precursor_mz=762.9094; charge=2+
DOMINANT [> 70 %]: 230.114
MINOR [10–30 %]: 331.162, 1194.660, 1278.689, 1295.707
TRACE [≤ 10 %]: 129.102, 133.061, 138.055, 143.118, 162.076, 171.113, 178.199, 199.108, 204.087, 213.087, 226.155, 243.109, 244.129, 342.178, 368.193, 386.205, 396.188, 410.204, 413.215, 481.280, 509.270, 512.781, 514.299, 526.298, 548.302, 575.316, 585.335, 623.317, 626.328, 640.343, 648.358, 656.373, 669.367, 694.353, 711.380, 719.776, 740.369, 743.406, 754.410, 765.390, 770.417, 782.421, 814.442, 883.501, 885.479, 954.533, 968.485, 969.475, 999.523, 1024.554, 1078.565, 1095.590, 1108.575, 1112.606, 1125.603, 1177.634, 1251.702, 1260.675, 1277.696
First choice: AVGNALNAAKNAVTPN (0.99)
Modified residues: none | Precursor mass error: -0.9 ppm | Matched intensity: 77% | Bonds covered: 12 of 15 | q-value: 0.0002 | Protein's organism: Physcomitrium patens | Precursor neutral mass: 1523.804 Da | Residues whose order the peaks leave open: A1-V2, G3-N4, K10-N11
Peaks accounted for:
- y1, 133.061
- a2, 143.118
- b2, 171.113
- int(TP), 199.108
- y2-NH3, 213.087
- y2, 230.114
- int(GNA), 243.109
- y3, 331.162
- b4, 342.178
- int(NAVT), 386.205
- b5-NH3, 396.188
- b5, 413.215
- b6-NH3, 509.270
- b11++, 512.781
- b6, 526.298
- b12++, 548.302
- b7-NH3, 623.317
- b7, 640.343
- b14++, 648.358
- b8-NH3, 694.353
- b8, 711.380
- y7, 743.406
- b9-NH3, 765.390
- b9, 782.421
- y8, 814.442
- y9, 885.479
- y10, 999.523
- b11, 1024.554
- b12-NH3, 1078.565
- b12, 1095.590
- y11, 1112.606
- b13-NH3, 1177.634
- b13, 1194.660
- b14-H2O, 1277.696
- b14-NH3, 1278.689
- b14, 1295.707

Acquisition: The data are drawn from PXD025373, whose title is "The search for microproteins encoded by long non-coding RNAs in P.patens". The specimen is from Physcomitrium patens. Experimental condition: material: gametophore; extract: endogenous peptides. Enzyme field: none; sample not digested. Fragmentation was carried out by HCD, with Q Exactive HF as the instrument.